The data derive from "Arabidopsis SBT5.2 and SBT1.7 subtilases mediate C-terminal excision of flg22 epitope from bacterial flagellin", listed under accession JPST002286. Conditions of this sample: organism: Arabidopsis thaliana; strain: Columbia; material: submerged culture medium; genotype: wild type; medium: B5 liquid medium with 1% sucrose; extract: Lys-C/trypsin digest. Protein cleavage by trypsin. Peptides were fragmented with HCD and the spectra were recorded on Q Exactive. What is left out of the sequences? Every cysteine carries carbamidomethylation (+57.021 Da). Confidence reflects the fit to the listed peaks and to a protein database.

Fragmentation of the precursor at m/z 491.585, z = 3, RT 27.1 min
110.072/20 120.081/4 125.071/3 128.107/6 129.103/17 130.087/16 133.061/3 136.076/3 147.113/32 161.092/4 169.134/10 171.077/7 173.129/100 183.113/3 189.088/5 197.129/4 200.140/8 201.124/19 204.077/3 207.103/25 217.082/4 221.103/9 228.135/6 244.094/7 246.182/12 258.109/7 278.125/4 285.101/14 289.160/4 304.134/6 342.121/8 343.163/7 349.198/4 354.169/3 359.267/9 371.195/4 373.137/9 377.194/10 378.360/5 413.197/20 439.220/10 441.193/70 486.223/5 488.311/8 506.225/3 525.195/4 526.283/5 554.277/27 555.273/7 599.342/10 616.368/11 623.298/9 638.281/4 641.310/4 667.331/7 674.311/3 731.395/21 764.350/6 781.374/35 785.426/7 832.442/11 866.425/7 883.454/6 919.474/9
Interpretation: HM[+15.9949]GVLSTDQELVK
Conf.: firm, 99%
Modified residues: oxidation on M2 | Calculated monoisotopic mass: 1471.7341 Da | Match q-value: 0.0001 | Measured neutral mass: 1471.733 Da | Residues whose order the peaks leave open: H1-M2
Assigned peaks:
110.072/20[imm H] 120.081/4[unassigned] 125.071/3[unassigned] 128.107/6[unassigned] 129.103/17[y1-H2O] 130.087/16[y1-NH3] 133.061/3[unassigned] 136.076/3[unassigned] 147.113/32[y1] 161.092/4[int ST-CO] 169.134/10[unassigned] 171.077/7[int ST-H2O] 173.129/100[int LS-CO] 183.113/3[int LS-H2O] 189.088/5[int ST] 197.129/4[unassigned] 200.140/8[unassigned] 201.124/19[int LS] 204.077/3[unassigned] 207.103/25[unassigned] 217.082/4[int TD] 221.103/9[b2-CH4SO] 228.135/6[unassigned] 244.094/7[int DQ] 246.182/12[y2] 258.109/7[int QE] 278.125/4[b3-CH4SO] 285.101/14[b2] 289.160/4[unassigned] 304.134/6[int M[+15.9949]GV] 342.121/8[b3] 343.163/7[unassigned] 349.198/4[unassigned] 354.169/3[unassigned] 359.267/9[y3] 371.195/4[int QEL] 373.137/9[int DQE] 377.194/10[b4-CH4SO] 378.360/5[unassigned] 413.197/20[a4] 439.220/10[unassigned] 441.193/70[b4] 486.223/5[int DQEL] 488.311/8[y4] 506.225/3[unassigned] 525.195/4[unassigned] 526.283/5[a5] 554.277/27[b5] 555.273/7[unassigned] 599.342/10[y5-NH3] 616.368/11[y5] 623.298/9[b6-H2O] 638.281/4[unassigned] 641.310/4[b6] 667.331/7[unassigned] 674.311/3[unassigned] 731.395/21[y6] 764.350/6[unassigned] 781.374/35[unassigned] 785.426/7[unassigned] 832.442/11[y7] 866.425/7[unassigned] 883.454/6[unassigned] 919.474/9[y8]